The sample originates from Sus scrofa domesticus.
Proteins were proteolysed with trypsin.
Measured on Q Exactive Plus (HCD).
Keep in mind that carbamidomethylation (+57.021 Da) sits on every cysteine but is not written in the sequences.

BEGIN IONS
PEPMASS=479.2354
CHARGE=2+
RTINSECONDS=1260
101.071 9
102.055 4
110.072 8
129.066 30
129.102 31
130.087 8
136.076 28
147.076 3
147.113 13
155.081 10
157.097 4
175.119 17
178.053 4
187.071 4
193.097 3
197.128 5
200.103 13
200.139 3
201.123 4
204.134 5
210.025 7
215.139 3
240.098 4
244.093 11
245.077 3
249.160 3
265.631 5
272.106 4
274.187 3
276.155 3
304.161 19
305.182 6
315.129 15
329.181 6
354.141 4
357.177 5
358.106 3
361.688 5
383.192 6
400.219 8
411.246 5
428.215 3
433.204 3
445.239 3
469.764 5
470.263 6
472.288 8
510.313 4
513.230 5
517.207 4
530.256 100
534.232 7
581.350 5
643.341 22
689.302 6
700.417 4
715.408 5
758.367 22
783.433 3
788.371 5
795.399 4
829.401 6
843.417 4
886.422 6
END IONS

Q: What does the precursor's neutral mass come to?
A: Multiplying (m/z − 1.00728) by 2 gives a neutral mass of 956.456 Da.

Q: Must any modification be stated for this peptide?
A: No.

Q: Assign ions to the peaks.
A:
y1 +R	175.119
y2 +E	304.161
y3 +E	433.204
y4 +P	530.256
y4^2	265.631
y5 +L	643.341
y6 +D	758.367
y7 +A	829.401
y8 +G	886.422
b2 +AG	129.066
b3 +A	200.103
b4 +D	315.129
b5 +L	428.215
y4-NH3	513.230
a2	101.071
a5	400.219
internal-AD	187.071
internal-GAD	244.093
internal-GADL	357.177
imm E	102.055

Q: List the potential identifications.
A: AGADLPEER
How sure: 99%

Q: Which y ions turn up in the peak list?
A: y1, y2, y3, y4, y5, y6, y7 and y8.

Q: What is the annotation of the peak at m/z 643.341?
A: Peak at m/z 643.341, assigned y5: the last 5 residues (LPEER), charge 1+.

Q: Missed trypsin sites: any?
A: There are none.

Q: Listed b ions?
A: b2, b3, b4 and b5.